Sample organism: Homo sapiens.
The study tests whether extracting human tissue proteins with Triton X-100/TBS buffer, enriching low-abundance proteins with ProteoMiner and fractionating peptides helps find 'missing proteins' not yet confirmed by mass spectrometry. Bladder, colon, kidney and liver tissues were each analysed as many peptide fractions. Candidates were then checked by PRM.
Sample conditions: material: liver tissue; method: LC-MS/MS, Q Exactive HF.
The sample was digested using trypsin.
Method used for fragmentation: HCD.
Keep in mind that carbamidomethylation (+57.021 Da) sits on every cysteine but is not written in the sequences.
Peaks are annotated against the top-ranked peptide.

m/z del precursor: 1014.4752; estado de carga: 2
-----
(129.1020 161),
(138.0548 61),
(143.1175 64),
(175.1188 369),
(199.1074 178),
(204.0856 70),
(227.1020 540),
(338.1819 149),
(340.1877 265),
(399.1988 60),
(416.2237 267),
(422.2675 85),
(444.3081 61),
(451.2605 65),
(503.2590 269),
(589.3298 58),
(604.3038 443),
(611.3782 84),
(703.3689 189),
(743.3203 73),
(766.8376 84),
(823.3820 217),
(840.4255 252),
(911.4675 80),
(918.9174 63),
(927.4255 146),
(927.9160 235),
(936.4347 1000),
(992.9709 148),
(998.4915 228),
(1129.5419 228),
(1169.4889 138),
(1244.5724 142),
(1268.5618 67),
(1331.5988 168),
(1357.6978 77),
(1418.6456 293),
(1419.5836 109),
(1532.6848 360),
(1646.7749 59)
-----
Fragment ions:
y1 +R: 175.1188
y4 +PSG: 416.2237
y5 +S: 503.2590
y6 +T: 604.3038
y7 +V: 703.3689
y8 +H: 840.4255
y9 +A: 911.4675
y10 +S: 998.4915
y11 +M: 1129.5419
y12 +D: 1244.5724
y13 +S: 1331.5988
y14 +S: 1418.6456
y15 +N: 1532.6848
y15²⁺: 766.8376
y16²⁺ +I: 823.3820
y18²⁺ +PE: 936.4347
b18²⁺: 927.4255
y4-NH3: 399.1988
y18-NH3²⁺: 927.9160
b18-NH3²⁺: 918.9174
a1: 129.1020
int PE-CO: 199.1074
int PE: 227.1020
int HVT: 338.1819
int PEI: 340.1877
Sequences that fit: {"[Carbamyl]-IPEINSSDMSAHVTSPSGR": "confident, 99%"}
Calculated monoisotopic mass: 2026.9378 Da | Precursor mass error: -1.0 ppm | Bond coverage: 15 of 18 | Precursor neutral mass: 2026.936 Da | Residues whose order the peaks leave open: P2-E3, P16-G18